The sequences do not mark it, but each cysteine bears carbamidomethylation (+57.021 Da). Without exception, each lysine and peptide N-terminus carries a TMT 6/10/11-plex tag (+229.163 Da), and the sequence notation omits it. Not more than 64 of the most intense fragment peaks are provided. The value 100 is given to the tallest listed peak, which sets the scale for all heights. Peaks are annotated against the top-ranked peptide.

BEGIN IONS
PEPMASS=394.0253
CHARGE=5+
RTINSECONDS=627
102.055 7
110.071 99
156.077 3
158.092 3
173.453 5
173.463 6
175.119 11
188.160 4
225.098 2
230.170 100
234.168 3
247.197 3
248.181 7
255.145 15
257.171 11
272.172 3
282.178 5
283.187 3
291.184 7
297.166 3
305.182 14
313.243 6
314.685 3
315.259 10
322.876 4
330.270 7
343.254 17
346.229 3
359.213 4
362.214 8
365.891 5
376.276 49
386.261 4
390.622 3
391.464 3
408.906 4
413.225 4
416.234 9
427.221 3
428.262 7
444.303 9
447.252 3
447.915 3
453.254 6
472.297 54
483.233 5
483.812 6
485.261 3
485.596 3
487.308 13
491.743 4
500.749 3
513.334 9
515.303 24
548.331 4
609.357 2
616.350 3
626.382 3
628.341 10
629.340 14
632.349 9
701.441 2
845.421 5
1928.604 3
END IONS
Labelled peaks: 376.276 [y1], 513.334 [y2], 257.171 [y2²⁺], 314.685 [y3²⁺], 500.749 [y6²⁺], 453.254 [y7³⁺], 343.254 [b1], 472.297 [b2], 609.357 [b3], 305.182 [b3²⁺], 483.812 [b4²⁺], 322.876 [b4³⁺], 548.331 [b5²⁺], 365.891 [b5³⁺], 408.906 [b6³⁺], 485.261 [b8³⁺], 427.221 [y5-H2O²⁺], 491.743 [y6-H2O²⁺], 315.259 [a1], 444.303 [a2], 390.622 [p-NH3⁵⁺], 487.308 [internal KE], 616.350 [internal KEE], 102.055 [imm E], 110.071 [imm H], 230.170 [whole tag], 485.596 [b8³⁺ iso1]
Best match: IEHKEENDHK
Certainty: 99%
Alternative assignments: none found
PTMs: only the fixed ones
Elemental formula: C77[13C]12H143N20[15N]3O26
Calculated monoisotopic mass: 1965.0888 Da
Precursor mass error: +0.7 ppm
Intensity explained: 67%
Bond coverage: 9 of 9
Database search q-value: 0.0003
Protein: Matrix-remodeling-associated protein 5 (MXRA5, Q9NR99)
Organism: Homo sapiens
Order not shown by the fragments: none

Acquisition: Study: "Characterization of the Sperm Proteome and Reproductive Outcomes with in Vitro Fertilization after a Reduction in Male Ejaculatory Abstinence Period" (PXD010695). The material is from Homo sapiens. Sample conditions: material: sperm from semen; clinical group: normal. Enzyme: trypsin. The instrument in this experiment was Orbitrap Fusion; ions were fragmented by HCD.